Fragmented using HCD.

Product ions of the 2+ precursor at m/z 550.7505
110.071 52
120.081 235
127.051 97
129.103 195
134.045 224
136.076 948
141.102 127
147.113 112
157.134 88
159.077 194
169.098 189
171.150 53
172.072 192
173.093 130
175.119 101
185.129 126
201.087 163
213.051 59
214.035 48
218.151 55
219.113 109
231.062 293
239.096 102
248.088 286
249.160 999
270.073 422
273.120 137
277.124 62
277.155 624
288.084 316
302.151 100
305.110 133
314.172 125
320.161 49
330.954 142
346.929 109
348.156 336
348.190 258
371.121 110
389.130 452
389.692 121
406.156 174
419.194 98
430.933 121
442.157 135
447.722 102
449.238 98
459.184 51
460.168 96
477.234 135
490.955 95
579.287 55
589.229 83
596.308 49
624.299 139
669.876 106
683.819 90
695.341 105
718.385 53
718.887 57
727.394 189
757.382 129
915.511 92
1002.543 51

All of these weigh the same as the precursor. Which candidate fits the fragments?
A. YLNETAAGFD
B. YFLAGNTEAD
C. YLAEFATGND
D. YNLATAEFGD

(C)

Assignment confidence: confident, 99%
Identified fragments:
ion	m/z
a2	249.160
imm. Y	136.076
b2	277.155
y4-NH3	389.130
int(AEF)	348.156
y3-NH3	288.084
y2-NH3	231.062
y2	248.088
b3	348.190
imm. F	120.081
y1	134.045
int(TG)	159.077
int(GN)	172.072
y4	406.156
int(AE)	201.087
b5	624.299
int(TGN)	273.120
b4	477.234
y3	305.110
int(AT)	173.093
int(LA)	185.129
int(LAE)	314.172
int(FA)	219.113
b6	695.341
int(FAT-H2O)	302.151
int(AEFA)	419.194
a4	449.238
y5-NH3	460.168
int(LA-CO)	157.134
y5-H2O	459.184
a5	596.308
int(FAT)	320.161